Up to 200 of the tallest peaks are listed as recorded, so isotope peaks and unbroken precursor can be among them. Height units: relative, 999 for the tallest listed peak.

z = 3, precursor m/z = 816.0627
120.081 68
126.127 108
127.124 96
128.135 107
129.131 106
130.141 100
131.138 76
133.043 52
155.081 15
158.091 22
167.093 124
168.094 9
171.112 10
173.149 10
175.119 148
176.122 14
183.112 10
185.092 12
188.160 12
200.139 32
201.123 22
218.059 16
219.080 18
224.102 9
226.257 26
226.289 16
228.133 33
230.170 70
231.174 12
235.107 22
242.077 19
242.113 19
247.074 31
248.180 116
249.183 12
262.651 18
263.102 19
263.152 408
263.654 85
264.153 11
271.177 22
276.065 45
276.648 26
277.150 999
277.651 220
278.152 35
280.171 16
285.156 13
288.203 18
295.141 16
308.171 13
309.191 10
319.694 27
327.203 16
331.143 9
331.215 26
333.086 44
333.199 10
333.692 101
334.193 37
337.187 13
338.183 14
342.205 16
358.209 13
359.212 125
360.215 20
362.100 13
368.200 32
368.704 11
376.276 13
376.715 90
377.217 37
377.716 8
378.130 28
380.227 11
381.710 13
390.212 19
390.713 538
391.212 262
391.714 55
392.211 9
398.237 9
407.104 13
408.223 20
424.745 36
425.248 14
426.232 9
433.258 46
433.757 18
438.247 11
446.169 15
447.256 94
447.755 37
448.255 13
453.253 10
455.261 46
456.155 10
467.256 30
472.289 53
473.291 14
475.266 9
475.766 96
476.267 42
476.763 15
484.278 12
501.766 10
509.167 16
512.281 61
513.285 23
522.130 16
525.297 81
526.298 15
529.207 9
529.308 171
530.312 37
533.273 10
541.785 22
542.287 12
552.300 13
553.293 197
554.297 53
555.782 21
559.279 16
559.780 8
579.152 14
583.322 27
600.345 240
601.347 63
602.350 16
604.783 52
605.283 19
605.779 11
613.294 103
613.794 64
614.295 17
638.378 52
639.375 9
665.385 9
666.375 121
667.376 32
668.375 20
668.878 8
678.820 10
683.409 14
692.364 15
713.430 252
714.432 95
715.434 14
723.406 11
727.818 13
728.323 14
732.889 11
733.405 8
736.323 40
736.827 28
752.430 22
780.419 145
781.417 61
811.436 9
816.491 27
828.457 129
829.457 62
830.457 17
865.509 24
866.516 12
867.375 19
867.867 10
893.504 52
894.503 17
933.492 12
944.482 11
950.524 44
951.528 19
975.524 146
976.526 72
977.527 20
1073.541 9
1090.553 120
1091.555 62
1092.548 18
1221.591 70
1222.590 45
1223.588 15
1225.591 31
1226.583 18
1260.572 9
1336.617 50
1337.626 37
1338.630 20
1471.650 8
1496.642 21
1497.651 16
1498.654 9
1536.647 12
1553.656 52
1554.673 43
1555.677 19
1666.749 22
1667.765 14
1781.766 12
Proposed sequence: [+229.1629]-EH[+57.0215]INLGC[+57.0215]DMDFDIAGPSIR [90%]
Modifications: a TMT 6/10/11-plex tag on the N-terminus, carbamidomethylation on H2 and carbamidomethylation on C7; Elemental formula: C101[13C]4H165N28[15N]O34S2; Backbone bonds with an ion: 17 of 18; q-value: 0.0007; Residues whose order the peaks leave open: P16-S17
Peak assignments: immonium F 120.081, tag reporter 126.127, tag reporter 127.124, tag reporter 128.135, tag reporter 129.131, tag reporter 130.141, tag reporter 131.138, immonium C(cam) 133.043, internal-GP 155.081, y1-NH3 158.091, internal-LG 171.112, y1 175.119, y1 iso1 176.122, internal-SI-H2O 183.112, internal-PS 185.092, internal-SI 201.123, internal-GC[+57.0215] 218.059, internal-DM-CO 219.080, internal-GPS-H2O 224.102, y4-NH3^2 228.133, cleaved tag 230.170, cleaved tag iso1 231.174, internal-DF-CO 235.107, internal-GPS 242.113, internal-DM 247.074, internal-DF 263.102, y2-NH3 271.177, internal-C[+57.0215]D 276.065, b2^2 277.150, b2^2 iso1 277.651, b2^2 iso2 278.152, internal-NLG 285.156, y2 288.203, internal-H[+57.0215]I 308.171, internal-LGC[+57.0215] 331.143, a1 331.215, internal-GC[+57.0215]D 333.086, b3^2 333.692, b3^2 iso1 334.193, y3-NH3 358.209, b1 359.212, b1 iso1 360.215, internal-DMD 362.100, internal-DFD 378.130, b4-H2O^2 381.710, b4^2 390.713, b4^2 iso1 391.212, b4^2 iso2 391.714, internal-INLG 398.237, internal-C[+57.0215]DM 407.104, b5-H2O^2 438.247, internal-LGC[+57.0215]D 446.169, b5^2 447.256, b5^2 iso1 447.755, b5^2 iso2 448.255, y4-NH3 455.261, b6-NH3^2 467.256, y4 472.289, y4 iso1 473.291, b6^2 475.766, b6^2 iso1 476.267, internal-DMDF 509.167, y5-NH3 512.281, y5-NH3 iso1 513.285, internal-C[+57.0215]DMD 522.130, a2 525.297, a2 iso1 526.298, y5 529.308, y5 iso1 530.312, b2 553.293, b2 iso1 554.297, b7^2 555.782, y6-NH3 583.322, y6 600.345, y6 iso1 601.347, y6 iso2 602.350, b8-NH3^2 604.783, b8-NH3^2 iso1 605.283, b8^2 613.294, b8^2 iso1 613.794, b8^2 iso2 614.295, a3 638.378, a3 iso1 639.375, b3 666.375, b3 iso1 667.376, b3 iso2 668.375, b9^2 678.820, y7 713.430, y7 iso1 714.432, y7 iso2 715.434, b10-NH3^2 727.818, b10-NH3^2 iso1 728.323, b10^2 736.323, b10^2 iso1 736.827, b4 780.419, b4 iso1 781.417, y8-NH3 811.436, y8 828.457, y8 iso1 829.457, y8 iso2 830.457, a5 865.509, a5 iso1 866.516, b12^2 867.375, b5 893.504, b5 iso1 894.503, b6-NH3 933.492, b6 950.524, b6 iso1 951.528, y9 975.524, y9 iso1 976.526, y9 iso2 977.527, y10 1090.553, y10 iso1 1091.555, y11 1221.591, y11 iso1 1222.590, parent^2 1223.588, b8 1225.591, y12 1336.617, y12 iso1 1337.626, y12 iso2 1338.630, b10 1471.650, y13 1496.642, y13 iso1 1497.651, y13 iso2 1498.654, y14-NH3 1536.647, y14 1553.656, y14 iso1 1554.673, y14 iso2 1555.677, y15 1666.749, y15 iso1 1667.765

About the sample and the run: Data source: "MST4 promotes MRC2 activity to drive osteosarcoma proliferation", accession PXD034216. The biological material was derived from Homo sapiens. Sample conditions: strain: SaOS-2; material: osteosarcoma cells; tmt mix: MST4 overexpression and empty vector control, three replicates each. The proteins were cleaved with trypsin. Spectra were recorded on Orbitrap Fusion using HCD fragmentation.